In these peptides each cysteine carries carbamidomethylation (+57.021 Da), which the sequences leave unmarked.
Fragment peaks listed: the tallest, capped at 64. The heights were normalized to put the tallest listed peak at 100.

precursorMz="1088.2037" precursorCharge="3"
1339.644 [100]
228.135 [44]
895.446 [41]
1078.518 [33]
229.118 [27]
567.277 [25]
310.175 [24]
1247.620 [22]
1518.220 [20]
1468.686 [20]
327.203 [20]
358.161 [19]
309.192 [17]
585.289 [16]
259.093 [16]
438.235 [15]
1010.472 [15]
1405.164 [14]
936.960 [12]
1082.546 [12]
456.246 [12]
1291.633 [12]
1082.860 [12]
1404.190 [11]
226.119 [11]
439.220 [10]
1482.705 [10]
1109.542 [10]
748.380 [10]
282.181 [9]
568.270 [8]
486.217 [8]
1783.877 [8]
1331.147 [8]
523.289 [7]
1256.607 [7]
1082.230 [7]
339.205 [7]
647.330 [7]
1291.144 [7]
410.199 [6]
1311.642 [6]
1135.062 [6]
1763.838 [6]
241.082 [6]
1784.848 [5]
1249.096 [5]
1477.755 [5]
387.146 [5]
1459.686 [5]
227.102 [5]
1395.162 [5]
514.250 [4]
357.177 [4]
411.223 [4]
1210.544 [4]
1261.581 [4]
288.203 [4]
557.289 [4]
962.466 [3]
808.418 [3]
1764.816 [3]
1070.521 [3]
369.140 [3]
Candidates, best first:
1) QVVEEPSPQLPADRFSPEFVDFTAQCLR: firm, 99%
Theoretical neutral mass: 3261.5765 Da
Bonds covered: 17 of 27
Species: Homo sapiens
Observed mass: 3261.589 Da
Order taken from the database: Q1-V2, P8-Q9, P11-D13, R14-S16, P17-E18, A24-C26, L27-R28
Explained peaks: y(23)^2+ 1339.644; b(2) 228.135; y(7) 895.446; y(18)^2+ 1078.518; internal VE 229.118; b(5)-H2O 567.277; b(3)-NH3 310.175; y(21)^2+ 1247.620; y(26)^2+ 1518.220; y(25)^2+ 1468.686; b(3) 327.203; internal VEE 358.161; b(3)-H2O 309.192; b(5) 585.289; internal EE 259.093; b(4)-H2O 438.235; y(8) 1010.472; y(15)^2+ 936.960; b(4) 456.246; y(24)^2+ 1404.190; internal PQ 226.119; b(4)-NH3 439.220; y(12) 1482.705; y(9) 1109.542; y(6) 748.380; internal LPA 282.181; y(23)-NH3^2+ 1331.147; internal PSPQL 523.289; y(10) 1256.607; internal PQL 339.205; y(5) 647.330; y(22)^2+ 1291.144; y(19)^2+ 1135.062; internal EE-H2O 241.082; b(22)-H2O^2+ 1249.096; y(25)-H2O^2+ 1459.686; internal EP 227.102; y(24)-H2O^2+ 1395.162; y(2) 288.203

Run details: Taxon: Homo sapiens. The sample: material: cell line; strain: OVCAR5. Cleaved with trypsin. Fragmentation: HCD.